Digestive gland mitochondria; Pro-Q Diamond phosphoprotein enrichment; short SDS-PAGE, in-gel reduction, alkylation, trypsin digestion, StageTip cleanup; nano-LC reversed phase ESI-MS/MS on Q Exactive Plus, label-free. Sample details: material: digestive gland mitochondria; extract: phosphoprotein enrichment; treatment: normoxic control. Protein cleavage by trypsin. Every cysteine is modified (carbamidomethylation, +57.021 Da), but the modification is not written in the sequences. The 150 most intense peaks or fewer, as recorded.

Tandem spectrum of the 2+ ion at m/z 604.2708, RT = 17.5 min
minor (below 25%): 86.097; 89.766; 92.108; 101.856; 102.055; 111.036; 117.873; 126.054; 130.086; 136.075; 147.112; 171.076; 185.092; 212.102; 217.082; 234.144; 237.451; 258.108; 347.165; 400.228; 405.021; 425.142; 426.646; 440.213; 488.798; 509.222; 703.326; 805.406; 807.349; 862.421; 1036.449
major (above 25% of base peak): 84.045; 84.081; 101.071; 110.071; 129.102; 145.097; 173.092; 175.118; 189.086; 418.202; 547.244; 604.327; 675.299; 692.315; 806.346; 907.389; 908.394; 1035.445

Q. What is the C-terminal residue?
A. R (arginine).

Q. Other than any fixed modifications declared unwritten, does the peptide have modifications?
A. No, there is none to report.

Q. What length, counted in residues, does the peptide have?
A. It has 11 residues.

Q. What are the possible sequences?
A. {"TAQTMQEAGDR": "secure, 99%"}

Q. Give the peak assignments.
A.
  175.118 y1
  347.165 y3
  418.202 y4
  547.244 y5
  675.299 y6
  806.346 y7
  907.389 y8
  1035.445 y9
  173.092 b2
  509.222 y9-18^2+
  145.097 a2
  258.108 int(QE)
  84.045 imm(E-18)
  101.071 imm(Q)
  102.055 imm(E)
  807.349 y7 isotope
  908.394 y8 isotope
  1036.449 y9 isotope

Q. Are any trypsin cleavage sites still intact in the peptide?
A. Missed sites: 0.

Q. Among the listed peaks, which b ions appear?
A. b2.

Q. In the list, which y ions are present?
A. y1, y3, y4, y5, y6, y7, y8 and y9.

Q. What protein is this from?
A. CARP (MEDL_64383, A0A8S3V3S3), residues 446 to 456.